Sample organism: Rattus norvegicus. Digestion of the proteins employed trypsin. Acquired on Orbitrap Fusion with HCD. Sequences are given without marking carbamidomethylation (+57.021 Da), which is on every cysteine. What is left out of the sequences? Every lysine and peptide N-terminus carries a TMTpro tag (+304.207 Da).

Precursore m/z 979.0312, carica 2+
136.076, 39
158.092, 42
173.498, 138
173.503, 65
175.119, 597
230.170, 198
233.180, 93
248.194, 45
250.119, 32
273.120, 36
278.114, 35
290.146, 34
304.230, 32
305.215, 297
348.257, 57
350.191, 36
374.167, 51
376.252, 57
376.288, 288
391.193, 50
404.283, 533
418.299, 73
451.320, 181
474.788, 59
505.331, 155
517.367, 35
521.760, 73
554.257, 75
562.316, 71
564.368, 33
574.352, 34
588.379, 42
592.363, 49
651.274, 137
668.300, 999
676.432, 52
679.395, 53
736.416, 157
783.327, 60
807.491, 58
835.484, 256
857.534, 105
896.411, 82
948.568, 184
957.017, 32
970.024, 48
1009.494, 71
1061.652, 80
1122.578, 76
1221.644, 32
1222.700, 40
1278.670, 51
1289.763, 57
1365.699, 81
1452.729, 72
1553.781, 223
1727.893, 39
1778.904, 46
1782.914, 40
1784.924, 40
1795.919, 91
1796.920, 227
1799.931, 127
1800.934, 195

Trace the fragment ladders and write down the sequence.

A neutral mass of 1956.048 Da follows from the precursor at m/z 979.0312 with charge 2+.

Beginning at water plus a proton (19.018), read the y ions from the C-terminus:
y1 175.119: +156.101 = R
y2 290.146: +115.027 = D
y3 391.193: +101.047 = T
y4 554.257: +163.064 = Y
y5 668.300: +114.043 = N
y6 783.327: +115.027 = D
y7 896.411: +113.084 = L/I
y8 1009.494: +113.083 = L/I
y9 1122.578: +113.084 = L/I
y10 1221.644: +99.066 = V
y11 1278.670: +57.026 = G
y12 1365.699: +87.029 = S
y13 1452.729: +87.030 = S
y14 1553.781: +101.052 = T
Last y -> MH+ (whole peptide): 403.27 = V with the terminal +304.21

b ladder (N-terminus first), start = proton (1.007):
b1 404.283: +403.276 = V with the terminal +304.21
b2 505.331: +101.048 = T
b3 592.363: +87.032 = S
b4 679.395: +87.032 = S
b5 736.416: +57.021 = G
b6 835.484: +99.068 = V
b7 948.568: +113.084 = L/I
b8 1061.652: +113.084 = L/I
b10 1289.763: +228.111 = a gap, perhaps D + L/I, or E + V, or M + P

The spectrum is assigned to VTSSGVLLLDNYTDR, calculated mass 1956.049 Da. Telling L from I takes more than these masses.

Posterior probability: 0.99
Assignments:
136.076,imm(Y)
158.092,y1-NH3
175.119,y1
250.119,int NY-CO
273.120,y2-NH3
278.114,int NY
290.146,y2
305.215,whole tag
374.167,y3-NH3
376.288,a1
391.193,y3
404.283,b1
505.331,b2
554.257,y4
564.368,a3
574.352,b3-H2O
592.363,b3
651.274,y5-NH3
668.300,y5
679.395,b4
736.416,b5
783.327,y6
807.491,a6
835.484,b6
896.411,y7
948.568,b7
970.024,prec-H2O^2
1009.494,y8
1061.652,b8
1122.578,y9
1221.644,y10
1278.670,y11
1289.763,b10
1365.699,y12
1452.729,y13
1553.781,y14